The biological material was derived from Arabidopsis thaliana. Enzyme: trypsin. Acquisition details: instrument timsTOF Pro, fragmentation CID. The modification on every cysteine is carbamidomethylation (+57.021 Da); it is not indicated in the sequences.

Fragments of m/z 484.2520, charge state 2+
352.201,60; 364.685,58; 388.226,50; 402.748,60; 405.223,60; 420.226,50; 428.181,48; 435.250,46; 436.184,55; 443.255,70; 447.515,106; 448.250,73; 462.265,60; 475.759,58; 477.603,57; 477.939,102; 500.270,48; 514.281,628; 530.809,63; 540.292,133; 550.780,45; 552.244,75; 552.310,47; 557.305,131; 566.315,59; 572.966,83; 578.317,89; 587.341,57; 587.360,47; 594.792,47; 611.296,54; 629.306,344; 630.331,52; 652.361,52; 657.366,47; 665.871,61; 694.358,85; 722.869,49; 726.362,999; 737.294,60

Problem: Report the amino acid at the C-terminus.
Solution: Arginine, written R.

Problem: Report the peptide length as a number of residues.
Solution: 9 amino acid residues.

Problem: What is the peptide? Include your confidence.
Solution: QLPDGPNAR
Assignment confidence: 95%

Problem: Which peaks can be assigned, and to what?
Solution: 420.226: y8++ | 514.281: y5 | 552.244: internal-PDGPNA | 611.296: y6-H2O | 629.306: y6 | 726.362: y7

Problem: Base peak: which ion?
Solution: The annotation at m/z 726.362 is y7, which stands for the last 7 residues (PDGPNAR), charge 1+.

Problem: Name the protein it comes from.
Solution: Signal recognition particle subunit SRP68 (At5g61970, A0A654GEA1), residues 112 to 120 (other genes whose proteins hold it: 1).

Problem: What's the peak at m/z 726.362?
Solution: Peak at m/z 726.362, assigned y7: the last 7 residues (PDGPNAR), charge 1+.

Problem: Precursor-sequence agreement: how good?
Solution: Error +1.2 ppm vs. calculated m/z 484.2514.